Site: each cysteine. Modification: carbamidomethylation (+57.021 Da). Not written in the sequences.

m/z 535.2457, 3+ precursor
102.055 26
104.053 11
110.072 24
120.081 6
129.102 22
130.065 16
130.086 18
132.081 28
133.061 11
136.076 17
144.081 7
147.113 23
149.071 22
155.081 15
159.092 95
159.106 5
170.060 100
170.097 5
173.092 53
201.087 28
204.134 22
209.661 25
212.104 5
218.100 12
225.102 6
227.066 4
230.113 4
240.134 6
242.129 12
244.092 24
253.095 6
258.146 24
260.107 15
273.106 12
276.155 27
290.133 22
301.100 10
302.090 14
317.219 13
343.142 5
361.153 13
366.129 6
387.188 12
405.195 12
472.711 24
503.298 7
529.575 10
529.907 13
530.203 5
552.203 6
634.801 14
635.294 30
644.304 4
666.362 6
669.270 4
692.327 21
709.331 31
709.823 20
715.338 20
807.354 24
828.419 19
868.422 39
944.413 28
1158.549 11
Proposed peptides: {"WMQTIHDGMVEEK": "99%"}
PTMs: none
Precursor error: -1.1 ppm
Intensity explained: 46%
Bonds covered: 8 of 12
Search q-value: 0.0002
Neutral mass: 1602.715 Da
Residues the ladder does not order: M2-Q3, T4-I5, G8-V10
Explained peaks:
| m/z | ion |
|---|---|
| 102.055 | imm. E |
| 104.053 | imm. M |
| 110.072 | imm. H |
| 129.102 | y1-H2O+ |
| 130.086 | y1-NH3+ |
| 147.113 | y1+ |
| 159.092 | imm. W |
| 258.146 | y2-H2O+ |
| 276.155 | y2+ |
| 290.133 | a2+ |
| 343.142 | int MQT-H2O |
| 361.153 | int MQT |
| 387.188 | y3-H2O+ |
| 405.195 | y3+ |
| 472.711 | y8++ |
| 529.575 | prec-NH3+++ |
| 529.907 | prec-NH3+++ iso1 |
| 530.203 | b4-NH3+ |
| 634.801 | y11-H2O++ |
| 635.294 | y11-NH3++ |
| 692.327 | y6+ |
| 709.331 | y12++ |
| 807.354 | y7+ |
| 944.413 | y8+ |
| 1158.549 | y10+ |
Apparently also in the isolation window: AESDYWIGK, 2+, precursor 534.75. Ions: b2+ 201.087, y2+ 204.134, y3+ 317.219, y4+ 503.298, y5+ 666.362, y7+ 868.422

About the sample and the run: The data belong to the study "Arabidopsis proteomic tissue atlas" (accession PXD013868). The sample was obtained from Arabidopsis thaliana. Conditions of this sample: strain: Columbia-0; genotype: wild type. enzyme=trypsin. The mass spectrometer used was Q Exactive HF, with HCD as the fragmentation method.